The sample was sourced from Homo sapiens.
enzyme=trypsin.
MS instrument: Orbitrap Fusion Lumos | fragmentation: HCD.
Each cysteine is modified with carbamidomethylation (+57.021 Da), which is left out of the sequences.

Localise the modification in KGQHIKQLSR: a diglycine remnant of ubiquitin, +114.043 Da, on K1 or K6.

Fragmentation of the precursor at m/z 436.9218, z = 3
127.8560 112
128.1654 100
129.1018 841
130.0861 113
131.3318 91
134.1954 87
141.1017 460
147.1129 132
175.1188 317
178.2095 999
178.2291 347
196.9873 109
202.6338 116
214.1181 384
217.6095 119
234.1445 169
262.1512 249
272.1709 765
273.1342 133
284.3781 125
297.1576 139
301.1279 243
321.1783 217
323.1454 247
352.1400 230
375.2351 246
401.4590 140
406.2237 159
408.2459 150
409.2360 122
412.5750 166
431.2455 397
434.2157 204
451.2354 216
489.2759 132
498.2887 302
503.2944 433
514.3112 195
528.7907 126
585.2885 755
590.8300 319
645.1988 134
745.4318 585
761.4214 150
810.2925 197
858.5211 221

A fit to y7++ at 498.2887, y9++ at 590.8300 and y5 at 745.4318 is obtained with K6 and not with K1. Localized to K6: KGQHIK(gg)QLSR.

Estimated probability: 99%
Peak annotations: 175.1188 y1, 217.6095 b4-NH3++, 262.1512 y2, 297.1576 b3-NH3, 323.1454 int(GQH), 375.2351 y3, 431.2455 parent-NH3+++, 434.2157 b4-NH3, 498.2887 y7++, 503.2944 y4, 590.8300 y9++, 745.4318 y5, 858.5211 y6